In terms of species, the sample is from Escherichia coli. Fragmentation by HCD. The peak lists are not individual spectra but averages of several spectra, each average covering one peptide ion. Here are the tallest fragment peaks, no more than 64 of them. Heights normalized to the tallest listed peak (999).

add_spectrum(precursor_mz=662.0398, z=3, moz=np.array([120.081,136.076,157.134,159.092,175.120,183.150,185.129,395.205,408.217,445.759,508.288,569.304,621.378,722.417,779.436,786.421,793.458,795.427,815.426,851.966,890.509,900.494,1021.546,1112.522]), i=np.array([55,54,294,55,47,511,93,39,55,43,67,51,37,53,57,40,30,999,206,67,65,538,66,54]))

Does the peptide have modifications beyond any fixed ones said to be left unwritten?
No, there is none to report.

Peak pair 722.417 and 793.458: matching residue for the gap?
For a gap of 71.041, the match is alanine (A), with residue mass 71.037.

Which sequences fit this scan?
AIPLPSRIDMPATLLYGR
Confidence: 99%

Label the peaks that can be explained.
900.494  y16²⁺
157.134  a2
185.129  b2
851.966  y15²⁺
508.288  y4
1021.546  y9
890.509  y8
136.076  immonium Y
722.417  y6
569.304  PSRID internal
175.120  y1
445.759  y8²⁺
786.421  y14-H2O²⁺
395.205  y3
621.378  y5
793.458  y7